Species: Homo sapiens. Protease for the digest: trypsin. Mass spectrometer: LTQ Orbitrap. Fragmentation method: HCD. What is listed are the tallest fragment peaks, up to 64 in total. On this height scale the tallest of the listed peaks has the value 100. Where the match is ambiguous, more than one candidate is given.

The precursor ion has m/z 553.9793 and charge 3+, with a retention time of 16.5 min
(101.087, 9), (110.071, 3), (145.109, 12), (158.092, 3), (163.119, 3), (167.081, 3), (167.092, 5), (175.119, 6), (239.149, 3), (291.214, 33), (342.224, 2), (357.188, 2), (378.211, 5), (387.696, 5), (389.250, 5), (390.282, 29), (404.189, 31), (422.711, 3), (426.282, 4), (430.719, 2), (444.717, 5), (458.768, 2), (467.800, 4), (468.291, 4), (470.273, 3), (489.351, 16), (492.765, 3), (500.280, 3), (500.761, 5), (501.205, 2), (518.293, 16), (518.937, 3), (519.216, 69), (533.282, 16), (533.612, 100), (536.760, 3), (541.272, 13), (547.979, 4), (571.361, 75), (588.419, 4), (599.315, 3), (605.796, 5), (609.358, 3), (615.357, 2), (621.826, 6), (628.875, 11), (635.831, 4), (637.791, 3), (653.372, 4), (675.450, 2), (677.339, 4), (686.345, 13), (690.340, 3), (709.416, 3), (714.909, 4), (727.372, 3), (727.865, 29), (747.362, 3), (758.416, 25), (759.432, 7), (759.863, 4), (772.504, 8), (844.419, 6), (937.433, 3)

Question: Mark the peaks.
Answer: 291.214 is y1, 390.282 is y2, 489.351 is y3, 588.419 is y4, 675.450 is y5, 772.504 is y6, 571.361 is y9^2+, 628.875 is y10^2+, 404.189 is b3, 519.216 is b4, 387.696 is b6^2+, 444.717 is b7^2+, 536.760 is b9^2+, 635.831 is b11^2+, 501.205 is b4-18, 547.979 is prec-18^3+, 145.109 is whole tag

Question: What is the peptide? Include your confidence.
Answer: [iTRAQ4plex]-SGDDVRNPSVVVK[iTRAQ4plex]
Chance of being right: 0.99

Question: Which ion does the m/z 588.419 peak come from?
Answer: m/z 588.419 corresponds to y4, i.e. the last 4 residues (VVVK), charge 1+.